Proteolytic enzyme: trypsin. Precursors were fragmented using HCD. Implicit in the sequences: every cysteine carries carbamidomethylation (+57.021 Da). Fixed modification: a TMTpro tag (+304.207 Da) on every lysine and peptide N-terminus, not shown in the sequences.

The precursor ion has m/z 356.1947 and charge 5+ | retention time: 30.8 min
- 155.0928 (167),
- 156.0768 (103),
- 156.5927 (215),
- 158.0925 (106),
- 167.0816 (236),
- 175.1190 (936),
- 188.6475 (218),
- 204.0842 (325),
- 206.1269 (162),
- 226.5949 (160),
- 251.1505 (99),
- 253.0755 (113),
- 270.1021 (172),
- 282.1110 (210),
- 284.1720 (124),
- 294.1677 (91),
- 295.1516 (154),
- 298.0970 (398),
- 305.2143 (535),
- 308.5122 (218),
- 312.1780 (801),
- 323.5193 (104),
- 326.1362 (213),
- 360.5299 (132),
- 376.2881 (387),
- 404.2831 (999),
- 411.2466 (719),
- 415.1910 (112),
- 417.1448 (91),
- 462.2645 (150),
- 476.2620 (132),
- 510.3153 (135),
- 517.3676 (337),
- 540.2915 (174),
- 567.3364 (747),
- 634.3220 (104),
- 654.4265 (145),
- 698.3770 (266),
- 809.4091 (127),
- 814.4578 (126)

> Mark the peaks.
404.2831 → b1
175.1190 → y1
312.1780 → y2
567.3364 → y5
411.2466 → y3
305.2143 → tag ion
298.0970 → internal-HC
376.2881 → a1
517.3676 → b2
698.3770 → y6
156.5927 → y2²⁺
540.2915 → b6²⁺
270.1021 → internal-HC-CO
206.1269 → y3²⁺
295.1516 → y2-NH3
654.4265 → b3
510.3153 → y4
360.5299 → b6³⁺
476.2620 → b5²⁺
809.4091 → y7-NH3
814.4578 → b4
284.1720 → y5²⁺
158.0925 → y1-NH3
634.3220 → b8²⁺
251.1505 → internal-LH
294.1677 → y2-H2O

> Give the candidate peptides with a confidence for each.
VLHCHQMGVVHR (99%)

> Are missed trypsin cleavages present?
None present.

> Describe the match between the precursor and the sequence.
The error is +0.6 ppm, given a calculated m/z of 356.1945.

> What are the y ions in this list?
y1, y2, y3, y4, y5 and y6.